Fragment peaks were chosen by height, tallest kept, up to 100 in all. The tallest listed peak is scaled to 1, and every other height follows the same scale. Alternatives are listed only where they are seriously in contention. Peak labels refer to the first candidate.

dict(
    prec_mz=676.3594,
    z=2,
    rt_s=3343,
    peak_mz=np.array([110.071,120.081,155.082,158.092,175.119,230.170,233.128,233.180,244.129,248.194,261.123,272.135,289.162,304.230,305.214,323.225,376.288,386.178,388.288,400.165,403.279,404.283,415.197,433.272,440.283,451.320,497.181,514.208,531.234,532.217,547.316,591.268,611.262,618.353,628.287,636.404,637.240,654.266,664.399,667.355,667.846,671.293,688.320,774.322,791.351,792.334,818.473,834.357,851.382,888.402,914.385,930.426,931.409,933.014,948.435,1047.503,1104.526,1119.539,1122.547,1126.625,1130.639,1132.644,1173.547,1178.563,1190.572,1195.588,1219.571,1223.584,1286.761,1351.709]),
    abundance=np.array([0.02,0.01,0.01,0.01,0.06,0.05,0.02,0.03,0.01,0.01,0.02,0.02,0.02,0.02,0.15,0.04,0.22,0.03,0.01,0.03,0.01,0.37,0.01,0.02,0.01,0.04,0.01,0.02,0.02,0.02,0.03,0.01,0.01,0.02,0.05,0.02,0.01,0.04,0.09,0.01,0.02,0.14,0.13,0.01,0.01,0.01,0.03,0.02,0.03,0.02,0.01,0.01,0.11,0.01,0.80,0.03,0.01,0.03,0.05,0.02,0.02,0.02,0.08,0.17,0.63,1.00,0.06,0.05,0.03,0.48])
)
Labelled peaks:
y1-17: 158.092
y1: 175.119
y2-17: 272.135
y2: 289.162
tag ion: 305.214
a1: 376.288
y3-17: 386.178
int. PGMN: 400.165
b1: 404.283
int. PYPG: 415.197
int. PGMNN: 514.208
y5: 591.268
a3: 636.404
b3: 664.399
precursor-18^2: 667.355
precursor-17^2: 667.846
y6-17: 671.293
y6: 688.320
b5: 818.473
y7-17: 834.357
y7: 851.382
y8-17: 931.409
y8: 948.435
precursor: 1351.709
Peptide: [TMTpro]-VPYPGMNNR [high]
Chemical formula: C53[13C]7H95N15[15N]2O16S
Monoisotopic mass: 1350.7039 Da
Precursor mass error: +0.3 ppm
Intensity explained: 50%
Precursor neutral mass: 1350.704 Da

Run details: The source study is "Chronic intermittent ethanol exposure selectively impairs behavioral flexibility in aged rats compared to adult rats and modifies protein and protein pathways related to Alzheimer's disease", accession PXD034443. The sample derives from Rattus norvegicus. Sample conditions: material: hippocampus; time: young adult (8 weeks old at start); tmt mix: ethanol gavage and water gavage rats; fraction: 8. The proteins had been digested by trypsin. MS instrument: Q Exactive HF.